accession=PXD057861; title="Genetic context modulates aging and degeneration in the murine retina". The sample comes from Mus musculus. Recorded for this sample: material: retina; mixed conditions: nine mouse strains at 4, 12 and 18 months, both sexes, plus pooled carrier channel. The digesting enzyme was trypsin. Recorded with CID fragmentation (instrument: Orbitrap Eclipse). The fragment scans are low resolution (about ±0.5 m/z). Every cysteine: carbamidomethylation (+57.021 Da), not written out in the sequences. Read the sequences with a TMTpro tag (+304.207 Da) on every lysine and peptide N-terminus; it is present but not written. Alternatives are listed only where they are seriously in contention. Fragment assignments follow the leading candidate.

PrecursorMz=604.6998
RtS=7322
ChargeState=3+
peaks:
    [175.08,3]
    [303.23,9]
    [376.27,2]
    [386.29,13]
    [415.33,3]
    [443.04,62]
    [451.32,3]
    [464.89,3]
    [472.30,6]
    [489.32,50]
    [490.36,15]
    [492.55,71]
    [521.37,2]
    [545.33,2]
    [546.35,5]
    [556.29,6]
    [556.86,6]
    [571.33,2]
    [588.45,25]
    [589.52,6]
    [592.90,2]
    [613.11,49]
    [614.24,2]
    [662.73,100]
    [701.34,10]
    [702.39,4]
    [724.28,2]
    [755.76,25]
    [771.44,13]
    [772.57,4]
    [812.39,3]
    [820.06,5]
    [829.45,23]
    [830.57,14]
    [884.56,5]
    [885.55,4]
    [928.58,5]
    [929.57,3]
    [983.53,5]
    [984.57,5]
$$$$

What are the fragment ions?
662.73 b10++ or y11++, 492.55 b7++, 443.04 b6++, 489.32 b2 or y3, 613.11 b9++, 755.76 b11++, 588.45 y4, 829.45 y6, 830.57 y6 isotope, 386.29 b5++, 771.44 b5, 701.34 y5, 303.23 y2, 589.52 y4 isotope, 556.29 b8++, 983.53 b7, 884.56 b6, 546.35 b3, 928.58 y7, 772.57 b5 isotope, 702.39 y5 isotope, 885.55 b6 isotope, 464.89 y7++, 812.39 y6-NH3, 415.33 y6++, 929.57 y7 isotope, 175.08 y1, 376.27 b1, 521.37 y8++

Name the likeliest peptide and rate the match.
AIGPQLVQLVWQR [99%]

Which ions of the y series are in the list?
y1, y2, y4, y5, y6, y7 and y8.

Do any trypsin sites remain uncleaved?
No missed cleavages.

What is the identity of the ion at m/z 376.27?
m/z 376.27: b1, the first residue (A), charge 1+.

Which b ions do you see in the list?
b1, b3, b5, b6, b7, b8, b9 and b11.